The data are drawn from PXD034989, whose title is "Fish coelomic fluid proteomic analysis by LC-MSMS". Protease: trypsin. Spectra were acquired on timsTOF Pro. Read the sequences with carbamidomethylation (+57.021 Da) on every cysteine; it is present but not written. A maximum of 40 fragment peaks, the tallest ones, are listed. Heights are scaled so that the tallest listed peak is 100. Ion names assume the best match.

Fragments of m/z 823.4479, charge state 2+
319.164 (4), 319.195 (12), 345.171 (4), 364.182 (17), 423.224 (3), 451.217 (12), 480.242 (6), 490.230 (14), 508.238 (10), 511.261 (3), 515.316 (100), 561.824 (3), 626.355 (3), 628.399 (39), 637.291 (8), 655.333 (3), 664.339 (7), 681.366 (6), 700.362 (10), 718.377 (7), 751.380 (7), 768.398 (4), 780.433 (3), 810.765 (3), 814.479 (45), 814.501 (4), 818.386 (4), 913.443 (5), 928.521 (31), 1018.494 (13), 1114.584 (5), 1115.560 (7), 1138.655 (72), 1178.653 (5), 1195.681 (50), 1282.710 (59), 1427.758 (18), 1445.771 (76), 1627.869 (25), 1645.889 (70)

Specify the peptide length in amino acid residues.
15 residues in total.

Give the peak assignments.
319.195 = y3+, 515.316 = y5+, 628.399 = y6+, 814.479 = y7+, 928.521 = y8+, 1138.655 = y10+, 1195.681 = y11+, 1282.710 = y12+, 1445.771 = y13+, 364.182 = b3+, 451.217 = b4+, 508.238 = b5+, 718.377 = b7+, 1018.494 = b9+, 1178.653 = y11-NH3+, 1427.758 = y13-H2O+, 490.230 = b5-H2O+, 700.362 = b7-H2O+, 423.224 = a4+, 480.242 = a5+, 1645.889 = precursor+, 511.261 = internal PINW

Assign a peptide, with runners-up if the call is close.
SLYSGPINWLPVTAK
Estimated confidence: 0.99
Next best: none in contention

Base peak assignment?
The ion at m/z 515.316 is y5+, corresponding to the last 5 residues (PVTAK), charge 1+.